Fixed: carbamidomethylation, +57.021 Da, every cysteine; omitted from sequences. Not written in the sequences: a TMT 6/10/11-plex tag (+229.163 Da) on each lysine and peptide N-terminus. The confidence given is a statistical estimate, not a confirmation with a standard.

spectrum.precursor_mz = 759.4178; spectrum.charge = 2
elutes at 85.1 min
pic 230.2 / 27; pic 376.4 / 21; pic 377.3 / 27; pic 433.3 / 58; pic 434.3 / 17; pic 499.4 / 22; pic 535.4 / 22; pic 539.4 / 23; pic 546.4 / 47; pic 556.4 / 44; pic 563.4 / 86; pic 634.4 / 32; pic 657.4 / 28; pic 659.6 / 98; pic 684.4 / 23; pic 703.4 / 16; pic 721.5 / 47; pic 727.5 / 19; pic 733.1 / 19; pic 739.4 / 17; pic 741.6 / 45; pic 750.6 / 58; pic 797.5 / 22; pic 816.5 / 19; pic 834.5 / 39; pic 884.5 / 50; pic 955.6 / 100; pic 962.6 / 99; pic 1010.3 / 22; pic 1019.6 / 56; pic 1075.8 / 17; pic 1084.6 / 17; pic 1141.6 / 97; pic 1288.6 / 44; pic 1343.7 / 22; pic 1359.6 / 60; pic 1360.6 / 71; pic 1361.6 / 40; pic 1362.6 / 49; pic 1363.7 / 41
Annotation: 499.4 (y5), 556.4 (y6 +G), 684.4 (y7 +Q), 797.5 (y8 +L), 884.5 (y9 +S), 955.6 (y10 +A), 1084.6 (y11 +E), 1141.6 (y12 +G), 377.3 (b1 +F), 434.3 (b2 +G), 563.4 (b3 +E), 634.4 (b4 +A), 721.5 (b5 +S), 834.5 (b6 +L), 962.6 (b7 +Q), 1019.6 (b8 +G), 1343.7 (b12), 539.4 (y6-NH3), 703.4 (b5-H2O), 816.5 (b6-H2O), 535.4 (a3), 750.6 (prec-H2O^2+)
Call: FGEASLQGPGLGR
Chance of being right: 0.99
Close rivals: none in contention
Mass error: +0.6 ppm | Share of listed intensity explained: 56% | Cleavages seen: 9 of 12 | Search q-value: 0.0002 | Taxon: Homo sapiens | Neutral mass: 1516.821 Da | Order taken from the database: P9-G12

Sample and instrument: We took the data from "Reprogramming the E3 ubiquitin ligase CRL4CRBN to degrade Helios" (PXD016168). Species: Homo sapiens. Proteins were digested with trypsin. Note that the data were acquired on Orbitrap Fusion Lumos with CID fragmentation. Fragment masses are of low resolution, good to about 0.5 m/z.